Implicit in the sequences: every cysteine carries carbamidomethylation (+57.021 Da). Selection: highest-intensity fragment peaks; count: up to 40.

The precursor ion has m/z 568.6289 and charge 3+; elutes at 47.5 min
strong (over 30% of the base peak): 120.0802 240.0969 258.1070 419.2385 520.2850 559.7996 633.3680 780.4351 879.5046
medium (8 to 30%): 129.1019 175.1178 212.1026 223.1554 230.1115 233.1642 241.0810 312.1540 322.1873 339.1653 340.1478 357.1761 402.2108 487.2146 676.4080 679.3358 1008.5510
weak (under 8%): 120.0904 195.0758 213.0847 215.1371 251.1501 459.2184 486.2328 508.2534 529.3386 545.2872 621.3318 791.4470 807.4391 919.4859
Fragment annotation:
y1 +R 175.1178
y2 +F 322.1873
y5 +LDE 679.3358
y6 +K 807.4391
b2 +HI 251.1501
b4 +EQ 508.2534
b5 +I 621.3318
a2 223.1554
immonium F 120.0802
Top candidate: HIEQIFEKLDEFR - 99%
Modified residues: none
Chemical formula: C78H118N20O23
Mass error: -1.8 ppm
Cleavages seen: 7 of 12
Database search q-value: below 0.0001
Taxon: Caenorhabditis elegans
Measured neutral mass: 1702.865 Da
Order not fixed by the main ion series: H1-I2, E3-Q4, F6-E7, L9-E11

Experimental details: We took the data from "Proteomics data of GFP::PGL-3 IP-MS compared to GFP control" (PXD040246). Taxon: Caenorhabditis elegans. Recorded for this sample: material: embryos; treatment: heat stress (26 °C); extract: GFP-Trap immunoprecipitation. Enzyme used for proteolysis: trypsin. For these measurements the instrument was Orbitrap Exploris 480 and fragmentation was done by HCD.